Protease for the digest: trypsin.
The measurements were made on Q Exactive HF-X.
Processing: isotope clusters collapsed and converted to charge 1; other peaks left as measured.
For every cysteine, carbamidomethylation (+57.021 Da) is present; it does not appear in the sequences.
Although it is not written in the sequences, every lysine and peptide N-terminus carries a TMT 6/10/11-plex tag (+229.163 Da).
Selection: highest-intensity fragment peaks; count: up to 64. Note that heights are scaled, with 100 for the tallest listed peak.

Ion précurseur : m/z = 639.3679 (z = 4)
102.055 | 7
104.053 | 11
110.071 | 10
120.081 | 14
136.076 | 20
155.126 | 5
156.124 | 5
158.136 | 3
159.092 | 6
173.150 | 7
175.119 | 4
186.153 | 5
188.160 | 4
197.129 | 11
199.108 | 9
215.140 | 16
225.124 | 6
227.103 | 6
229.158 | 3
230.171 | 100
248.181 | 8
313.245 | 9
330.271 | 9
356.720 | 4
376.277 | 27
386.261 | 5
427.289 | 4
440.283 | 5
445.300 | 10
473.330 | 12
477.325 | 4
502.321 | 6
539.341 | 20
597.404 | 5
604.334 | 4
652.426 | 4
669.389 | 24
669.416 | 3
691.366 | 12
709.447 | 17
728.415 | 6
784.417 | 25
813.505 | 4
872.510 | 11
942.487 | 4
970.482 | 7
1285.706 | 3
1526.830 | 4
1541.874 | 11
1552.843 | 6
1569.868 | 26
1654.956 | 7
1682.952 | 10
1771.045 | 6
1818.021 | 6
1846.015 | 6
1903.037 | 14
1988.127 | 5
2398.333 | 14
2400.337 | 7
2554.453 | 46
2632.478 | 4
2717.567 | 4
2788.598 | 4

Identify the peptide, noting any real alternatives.
ARPDDGELKELYGLYK
How sure: very strong

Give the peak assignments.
[(102.055, "immonium E"), (136.076, "immonium Y"), (229.158, "b2++"), (230.171, "cleaved tag"), (376.277, "y1"), (440.283, "b2-NH3"), (539.341, "y2"), (652.426, "y3"), (669.389, "b4"), (709.447, "y4"), (784.417, "b5"), (872.510, "y5"), (942.487, "a7"), (970.482, "b7"), (1541.874, "a10"), (1552.843, "b10-NH3"), (1569.868, "b10"), (1654.956, "a11"), (1682.952, "b11"), (1771.045, "y11"), (1818.021, "a12"), (1846.015, "b12"), (1903.037, "b13"), (2554.453, "parent")]

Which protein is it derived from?
Acyl-CoA-binding domain-containing protein 7 (ACBD7, Q8N6N7), residues 19 to 34.

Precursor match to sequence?
Compared with the calculated m/z (639.3676), the error amounts to +0.5 ppm.

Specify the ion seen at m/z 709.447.
The annotation at m/z 709.447 is y4, which stands for the last 4 residues (GLYK), charge 1+.